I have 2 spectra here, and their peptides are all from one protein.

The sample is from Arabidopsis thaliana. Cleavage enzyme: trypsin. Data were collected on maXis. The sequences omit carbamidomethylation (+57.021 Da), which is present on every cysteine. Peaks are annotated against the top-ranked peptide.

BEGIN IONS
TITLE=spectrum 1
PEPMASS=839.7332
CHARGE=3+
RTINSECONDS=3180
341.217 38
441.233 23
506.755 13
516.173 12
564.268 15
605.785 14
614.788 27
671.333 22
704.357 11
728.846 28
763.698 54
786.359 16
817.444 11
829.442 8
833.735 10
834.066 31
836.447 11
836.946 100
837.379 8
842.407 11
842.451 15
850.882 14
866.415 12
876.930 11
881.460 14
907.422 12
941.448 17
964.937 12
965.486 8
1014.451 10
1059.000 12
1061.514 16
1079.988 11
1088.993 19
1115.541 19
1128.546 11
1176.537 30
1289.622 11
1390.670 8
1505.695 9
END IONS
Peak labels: y19^3 = 763.698, y3 = 341.217, precursor-NH3^3 = 834.066, y10 = 1176.537, b12^2 = 728.846, b10^2 = 614.788, b7^2 = 441.233, b11^2 = 671.333, b18^2 = 1088.993, b13^2 = 786.359, y9 = 1061.514, b9^2 = 564.268, b14^2 = 850.882, b10-H2O^2 = 605.785, b7 = 881.460, b8^2 = 506.755, b15^2 = 907.422, b16^2 = 964.937, b18-H2O^2 = 1079.988, y6 = 704.357, y11 = 1289.622, y7 = 817.444, precursor-H2O^3 = 833.735, y13 = 1505.695, y12 = 1390.670
Interpretation: LDYRPVHMDTLDDEIDTFPPK
Match probability: 0.99
Competing matches: none in contention

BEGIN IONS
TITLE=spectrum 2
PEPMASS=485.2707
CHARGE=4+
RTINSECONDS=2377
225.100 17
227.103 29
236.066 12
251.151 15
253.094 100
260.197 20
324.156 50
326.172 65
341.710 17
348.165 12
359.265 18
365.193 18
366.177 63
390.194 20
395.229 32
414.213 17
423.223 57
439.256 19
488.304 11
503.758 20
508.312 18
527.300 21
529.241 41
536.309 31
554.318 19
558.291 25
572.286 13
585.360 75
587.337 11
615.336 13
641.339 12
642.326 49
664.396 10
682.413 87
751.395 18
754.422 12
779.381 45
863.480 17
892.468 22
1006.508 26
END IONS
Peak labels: b2 = 253.094, y6 = 682.413, y5 = 585.360, PEV internal = 326.172, b3 = 366.177, PPEV internal = 423.223, PPE internal = 324.156, b5 = 642.326, b6 = 779.381, b4 = 529.241, PPEVL internal = 536.309, PE internal = 227.103, b8 = 1006.508, b7 = 892.468, HIYL internal = 527.300, y2 = 260.197, b8^2 = 503.758, b6^2 = 390.194, PEVL internal = 439.256, HLN internal = 365.193, y3 = 359.265, y6^2 = 341.710, a2 = 225.100, HIY internal = 414.213, HI internal = 251.151, b9^2 = 572.286, b3-H2O = 348.165, y4 = 488.304, y6-H2O = 664.396
Interpretation: DHIYLHLNHLPPEVLK
Match probability: 0.99
Competing matches: none in contention

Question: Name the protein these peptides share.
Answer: Succinate dehydrogenase [ubiquinone] flavoprotein subunit 1, mitochondrial (SDH1-1, O82663).

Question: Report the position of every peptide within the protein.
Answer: DHIYLHLNHLPPEVLK (351-366), LDYRPVHMDTLDDEIDTFPPK (610-630).

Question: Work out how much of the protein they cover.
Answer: Together they cover 37 out of 634 residues (6%).